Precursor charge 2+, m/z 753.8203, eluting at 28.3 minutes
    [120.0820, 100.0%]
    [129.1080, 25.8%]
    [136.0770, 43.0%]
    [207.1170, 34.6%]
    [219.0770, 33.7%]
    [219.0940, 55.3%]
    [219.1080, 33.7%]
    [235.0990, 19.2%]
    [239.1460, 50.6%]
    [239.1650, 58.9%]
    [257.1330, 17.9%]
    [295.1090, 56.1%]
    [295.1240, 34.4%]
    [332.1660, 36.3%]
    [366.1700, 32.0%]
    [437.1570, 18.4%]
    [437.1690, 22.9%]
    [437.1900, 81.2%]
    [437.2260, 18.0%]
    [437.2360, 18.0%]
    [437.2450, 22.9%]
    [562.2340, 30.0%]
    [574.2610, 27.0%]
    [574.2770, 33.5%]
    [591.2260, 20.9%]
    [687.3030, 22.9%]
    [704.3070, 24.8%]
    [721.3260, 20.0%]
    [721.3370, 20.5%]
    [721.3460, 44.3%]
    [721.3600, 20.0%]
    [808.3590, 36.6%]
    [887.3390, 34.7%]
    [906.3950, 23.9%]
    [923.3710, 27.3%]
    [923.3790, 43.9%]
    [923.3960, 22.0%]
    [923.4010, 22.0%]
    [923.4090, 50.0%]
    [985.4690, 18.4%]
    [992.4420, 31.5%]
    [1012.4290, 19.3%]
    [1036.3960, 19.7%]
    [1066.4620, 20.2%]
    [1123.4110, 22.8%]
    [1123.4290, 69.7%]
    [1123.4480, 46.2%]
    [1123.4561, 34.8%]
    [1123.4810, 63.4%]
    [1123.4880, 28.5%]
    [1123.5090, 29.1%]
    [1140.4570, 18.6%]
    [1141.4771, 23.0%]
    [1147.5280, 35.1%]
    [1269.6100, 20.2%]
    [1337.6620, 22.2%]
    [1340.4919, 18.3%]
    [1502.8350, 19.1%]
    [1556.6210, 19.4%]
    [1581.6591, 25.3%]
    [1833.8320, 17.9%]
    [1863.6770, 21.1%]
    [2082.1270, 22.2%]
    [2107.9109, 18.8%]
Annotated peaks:
  219.0940 y2 +AE
  366.1700 y3 +F
  219.0770 b2 +M(ox)A
  332.1660 b3 +L
  574.2610 b5 +NQ
  721.3370 b6 +F
  808.3590 b7 +S
  923.3960 b8 +D
  1141.4771 b10 +MS
  704.3070 b6-NH3
  906.3950 b8-NH3
  1036.3960 b9-H2O
  1123.4561 b10-H2O
  437.1900 int MSFA
  120.0820 imm. F
Call: M(ox)ALNQFSDMSFAE [99%]
Chemical formula: C64H95N15O23S2; Theoretical neutral mass: 1505.6167 Da; Cleavages seen: 8 of 12; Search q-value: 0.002; Neutral mass: 1505.626 Da; Order not fixed by the main ion series: M1-A2, N4-Q5, M9-S10, A12-E13

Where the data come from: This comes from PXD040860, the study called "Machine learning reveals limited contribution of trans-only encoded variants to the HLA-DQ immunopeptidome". Sampled organism(s): Homo sapiens. Conditions of this sample: run type: fraction series; strain: IHW09004; material: HLA-homozygous B lymphoblastoid cells; medium: RPMI with 15% fetal bovine serum and sodium pyruvate; extract: HLA-DQ-bound peptides (SPVL3 antibody affinity eluate); fraction: RP-HPLC fraction 23. Take into account that no protease digestion was applied to these peptides. Analysis was carried out on TripleTOF 5600.